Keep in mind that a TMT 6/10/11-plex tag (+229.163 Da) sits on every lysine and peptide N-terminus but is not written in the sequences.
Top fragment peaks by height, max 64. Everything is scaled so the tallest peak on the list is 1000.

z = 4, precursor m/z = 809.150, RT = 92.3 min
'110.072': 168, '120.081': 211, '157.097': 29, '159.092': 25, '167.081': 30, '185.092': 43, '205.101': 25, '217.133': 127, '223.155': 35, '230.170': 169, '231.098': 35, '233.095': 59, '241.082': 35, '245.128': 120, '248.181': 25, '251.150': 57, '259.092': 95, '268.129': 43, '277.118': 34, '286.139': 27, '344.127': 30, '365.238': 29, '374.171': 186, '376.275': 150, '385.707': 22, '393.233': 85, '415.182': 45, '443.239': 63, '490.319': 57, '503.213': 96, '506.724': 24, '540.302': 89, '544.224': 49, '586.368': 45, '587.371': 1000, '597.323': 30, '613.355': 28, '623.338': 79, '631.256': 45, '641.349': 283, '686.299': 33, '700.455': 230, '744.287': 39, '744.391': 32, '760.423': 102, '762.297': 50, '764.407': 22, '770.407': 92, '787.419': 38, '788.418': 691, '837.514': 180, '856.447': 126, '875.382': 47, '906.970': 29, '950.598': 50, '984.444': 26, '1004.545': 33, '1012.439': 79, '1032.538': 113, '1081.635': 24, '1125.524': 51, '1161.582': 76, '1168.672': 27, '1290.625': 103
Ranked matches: {"YFTFPFEEMTPSTEESMIHLPNK": "99%"}
Mods: only the fixed ones; Molecular formula: C143[13C]8H223N29[15N]2O43S2; Calculated monoisotopic mass: 3232.5867 Da; Matched intensity: 89%; Backbone bonds with an ion: 18 of 22; Residues whose order the peaks leave open: P5-F6, P11-S12, T13-E15
Identified fragments: 587.371 is y3 | 788.418 is b4 | 641.349 is b3 | 700.455 is y4 | 120.081 is imm. F | 374.171 is int(PFE) | 837.514 is y5 | 230.170 is intact tag | 110.072 is imm. H | 376.275 is y1 | 217.133 is int(FP-CO) | 856.447 is y13++ | 245.128 is int(FP) | 1032.538 is b6 | 1290.625 is b8 | 760.423 is a4 | 503.213 is int(PFEE) | 259.092 is int(EE) | 770.407 is b4-H2O | 540.302 is b2 | 393.233 is b1 | 623.338 is b3-H2O | 1161.582 is b7 | 233.095 is int(MT) | 490.319 is y2 | 251.150 is int(IH) | 950.598 is y6 | 544.224 is int(PSTEE) | 631.256 is int(PSTEES) | 415.182 is int(PSTE) | 268.129 is int(TPS-H2O) | 185.092 is int(PS) | 223.155 is int(IH-CO) | 231.098 is int(TE) | 241.082 is int(EE-H2O) | 277.118 is int(FE) | 1004.545 is a6 | 167.081 is int(PS-H2O) | 365.238 is a1 | 157.097 is int(PS-CO) | 906.970 is y14++ | 613.355 is a3 | 1168.672 is y8 | 286.139 is int(TPS) | 205.101 is int(MT-CO) | 1081.635 is y7 | 764.407 is y11++

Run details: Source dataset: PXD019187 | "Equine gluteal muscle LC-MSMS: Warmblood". The sample was obtained from Equus caballus. The study asks which molecular changes drive myofibrillar myopathy (MFM) in Warmblood horses. Gluteus medius biopsies from 5 MFM and 4 control Warmblood horses were profiled by TMT10 quantitative proteomics alongside a separate mRNA-seq dataset. Sample details: strain: Warmblood; material: gluteus medius muscle; mixed groups: myofibrillar myopathy and control horses in one TMT10 set; extract: RIPA buffer protein extract, tryptic peptides. Digested with trypsin. The instrument in this experiment was Q Exactive HF.